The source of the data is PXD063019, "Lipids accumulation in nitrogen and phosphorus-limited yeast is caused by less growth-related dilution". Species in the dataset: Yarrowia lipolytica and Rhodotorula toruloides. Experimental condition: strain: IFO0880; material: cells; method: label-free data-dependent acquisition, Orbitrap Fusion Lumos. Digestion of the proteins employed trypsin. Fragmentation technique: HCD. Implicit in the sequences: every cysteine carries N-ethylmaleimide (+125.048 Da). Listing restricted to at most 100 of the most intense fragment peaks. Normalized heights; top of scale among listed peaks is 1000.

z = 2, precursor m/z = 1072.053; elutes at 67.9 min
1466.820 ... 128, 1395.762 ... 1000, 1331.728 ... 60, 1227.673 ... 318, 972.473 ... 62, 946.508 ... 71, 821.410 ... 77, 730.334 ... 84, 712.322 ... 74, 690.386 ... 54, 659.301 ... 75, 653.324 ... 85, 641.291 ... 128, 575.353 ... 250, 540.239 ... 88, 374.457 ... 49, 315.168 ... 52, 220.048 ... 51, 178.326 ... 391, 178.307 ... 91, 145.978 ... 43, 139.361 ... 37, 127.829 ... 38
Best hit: TAAASSSTAPAPALANADPALFK [0.90]
Modified residues: none
Calculated mass: 2142.0957 Da
Share of listed intensity explained: 61%
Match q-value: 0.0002
Precursor neutral mass: 2142.091 Da
Order taken from the database: T1-A4, S5-T8, P10-A11, P12-L14, A15-A17, P19-K23
Ion assignments: b4 (315.168), y5 (575.353), b8-18 (659.301), y6 (690.386), b9-18 (730.334), y9 (946.508), y12 (1227.673), y14 (1395.762), y15 (1466.820)